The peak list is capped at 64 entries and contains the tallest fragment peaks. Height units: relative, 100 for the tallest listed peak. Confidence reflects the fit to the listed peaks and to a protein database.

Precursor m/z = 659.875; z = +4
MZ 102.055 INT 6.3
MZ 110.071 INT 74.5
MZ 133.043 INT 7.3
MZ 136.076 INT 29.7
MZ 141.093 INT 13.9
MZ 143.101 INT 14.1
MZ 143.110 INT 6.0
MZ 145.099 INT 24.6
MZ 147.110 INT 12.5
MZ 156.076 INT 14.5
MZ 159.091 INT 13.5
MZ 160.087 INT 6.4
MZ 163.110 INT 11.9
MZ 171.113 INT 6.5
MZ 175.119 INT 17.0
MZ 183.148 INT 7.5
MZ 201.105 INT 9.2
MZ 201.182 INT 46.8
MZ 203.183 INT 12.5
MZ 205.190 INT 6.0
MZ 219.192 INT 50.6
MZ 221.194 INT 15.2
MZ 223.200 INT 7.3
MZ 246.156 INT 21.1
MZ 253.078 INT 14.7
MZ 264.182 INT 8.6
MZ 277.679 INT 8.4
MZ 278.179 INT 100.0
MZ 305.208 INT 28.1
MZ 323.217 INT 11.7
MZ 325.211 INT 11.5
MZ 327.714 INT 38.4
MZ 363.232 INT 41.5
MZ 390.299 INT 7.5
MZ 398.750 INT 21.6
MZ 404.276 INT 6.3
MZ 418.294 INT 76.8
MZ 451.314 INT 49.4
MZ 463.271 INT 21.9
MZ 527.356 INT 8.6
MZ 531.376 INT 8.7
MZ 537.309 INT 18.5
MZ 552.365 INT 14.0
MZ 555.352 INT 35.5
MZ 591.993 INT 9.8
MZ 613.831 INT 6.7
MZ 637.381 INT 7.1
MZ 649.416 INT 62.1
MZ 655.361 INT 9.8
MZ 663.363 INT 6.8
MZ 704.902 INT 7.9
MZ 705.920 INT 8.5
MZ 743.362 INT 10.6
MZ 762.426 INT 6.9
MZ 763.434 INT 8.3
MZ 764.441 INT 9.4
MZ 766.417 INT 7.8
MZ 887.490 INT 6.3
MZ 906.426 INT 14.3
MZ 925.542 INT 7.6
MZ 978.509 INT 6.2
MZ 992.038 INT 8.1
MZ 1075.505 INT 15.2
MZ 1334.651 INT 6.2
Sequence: [iTRAQ8plex]-LHVAAEWDK[iTRAQ8plex]DVDPTK[iTRAQ8plex] (prob. 99%)
Share of listed intensity explained: 58%
Bonds covered: 13 of 14
Peak annotations:
immonium E 102.055
immonium H 110.071
immonium W 159.091
int VA 171.113
b2²⁺ 278.179
intact tag 305.208
y3²⁺ 325.211
b3²⁺ 327.714
b4²⁺ 363.232
a1 390.299
b5²⁺ 398.750
b1 418.294
y1 451.314
b6²⁺ 463.271
a2 527.356
y2 552.365
b2 555.352
b10³⁺ 591.993
y3 649.416
b12³⁺ 663.363
y7²⁺ 705.920
int DK[iTRAQ8plex]DV 762.426
y8²⁺ 763.434
y4 764.441
b10²⁺ 887.490
b6 925.542
y12²⁺ 992.038

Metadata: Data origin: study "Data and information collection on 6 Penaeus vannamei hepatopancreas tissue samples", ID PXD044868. Material from Penaeus vannamei was analysed. The sample: material: hepatopancreas; treatment: white spot syndrome virus infection; time: 12 h post infection. Proteins were digested with trypsin. Instrument for these spectra: Q Exactive HF.